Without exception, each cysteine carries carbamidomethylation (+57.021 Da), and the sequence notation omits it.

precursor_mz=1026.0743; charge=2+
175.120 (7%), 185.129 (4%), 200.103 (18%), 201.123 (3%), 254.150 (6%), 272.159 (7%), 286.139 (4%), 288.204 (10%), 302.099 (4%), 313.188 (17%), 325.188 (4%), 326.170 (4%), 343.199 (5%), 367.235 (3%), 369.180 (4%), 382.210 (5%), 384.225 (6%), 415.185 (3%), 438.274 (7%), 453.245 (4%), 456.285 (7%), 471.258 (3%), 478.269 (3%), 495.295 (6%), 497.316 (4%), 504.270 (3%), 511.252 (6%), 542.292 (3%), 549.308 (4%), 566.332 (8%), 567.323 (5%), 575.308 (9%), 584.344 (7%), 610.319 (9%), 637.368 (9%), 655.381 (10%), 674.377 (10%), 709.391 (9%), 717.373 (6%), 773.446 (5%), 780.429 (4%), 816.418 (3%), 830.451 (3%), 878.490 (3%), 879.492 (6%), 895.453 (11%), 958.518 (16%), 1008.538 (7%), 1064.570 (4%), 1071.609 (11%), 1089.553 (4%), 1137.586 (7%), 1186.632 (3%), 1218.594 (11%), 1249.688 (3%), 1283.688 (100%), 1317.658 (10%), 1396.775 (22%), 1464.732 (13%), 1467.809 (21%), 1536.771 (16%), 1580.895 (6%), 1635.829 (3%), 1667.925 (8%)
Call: AQLASLALPDIGQVVADLEK
Reliability: 0.99
Mods: none
Mass error: +1.5 ppm
Bonds covered: 14 of 19
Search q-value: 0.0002
Protein: L-noviosyl transferase (novM2, A0ABY3YWG7)
Residues: 384-403
Species: Streptomyces rimosus
Stretches of unproven order: A1-Q2, G12-Q13, D17-K20
Fragment ions: [(1283.688, "y12"), (1396.775, "y13"), (1467.809, "y14"), (200.103, "b2"), (313.188, "b3"), (958.518, "y9"), (1071.609, "y10"), (655.381, "b7"), (674.377, "y6"), (610.319, "int(PDIGQV)"), (637.368, "b7-H2O"), (575.308, "y5"), (566.332, "b6-H2O"), (1667.925, "y16"), (584.344, "b6"), (272.159, "int(LAS)"), (384.225, "b4"), (254.150, "int(LAS-H2O)"), (511.252, "int(PDIGQ)"), (1580.895, "y15"), (567.323, "b6-NH3"), (343.199, "int(ASLA)"), (773.446, "y7"), (326.170, "int(LPD)"), (453.245, "b5-H2O"), (185.129, "int(LA)"), (286.139, "int(DIG)"), (504.270, "y4"), (471.258, "b5"), (1186.632, "y11"), (201.123, "int(SL)")]

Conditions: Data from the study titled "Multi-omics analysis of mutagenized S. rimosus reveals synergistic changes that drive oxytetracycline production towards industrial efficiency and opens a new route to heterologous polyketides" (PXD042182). Taxonomy: Streptomyces rimosus subsp. rimosus. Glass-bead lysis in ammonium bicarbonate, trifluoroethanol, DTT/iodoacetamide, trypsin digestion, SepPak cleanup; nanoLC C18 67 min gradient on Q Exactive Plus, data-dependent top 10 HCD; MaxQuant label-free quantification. Sample conditions: material: cells. Proteins were proteolysed with trypsin. These are deconvoluted peaks, so an ion of higher charge, the precursor included, can appear at its 1+ m/z.